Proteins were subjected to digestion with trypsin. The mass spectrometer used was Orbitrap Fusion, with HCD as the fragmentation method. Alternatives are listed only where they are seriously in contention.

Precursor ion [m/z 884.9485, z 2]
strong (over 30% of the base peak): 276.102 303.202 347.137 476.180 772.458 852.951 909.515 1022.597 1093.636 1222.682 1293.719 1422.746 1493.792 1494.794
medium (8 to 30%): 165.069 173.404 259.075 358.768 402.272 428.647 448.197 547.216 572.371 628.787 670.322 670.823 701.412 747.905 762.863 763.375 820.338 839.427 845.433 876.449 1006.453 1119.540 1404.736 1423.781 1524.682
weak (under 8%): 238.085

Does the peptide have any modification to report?
Yes, it is modified: oxidation on M1.

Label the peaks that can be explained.
303.202 (y3 +GVK); 402.272 (y4 +V); 572.371 (y6 +GI); 701.412 (y7 +E); 772.458 (y8 +A); 909.515 (y9 +H); 1022.597 (y10 +L); 1093.636 (y11 +A); 1222.682 (y12 +E); 1293.719 (y13 +A); 1422.746 (y14 +E); 1493.792 (y15 +A); 276.102 (b2 +M[Oxidation]Q); 347.137 (b3 +A); 476.180 (b4 +E); 547.216 (b5 +A); 1404.736 (y14-H2O); 259.075 (b2-NH3); 852.951 (precursor-CH4SO++); 876.449 (precursor-NH3++); 1494.794 (y15 isotope)

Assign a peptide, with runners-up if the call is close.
{"M[Oxidation]QAEAEALHAEGIVGVK": "99%"}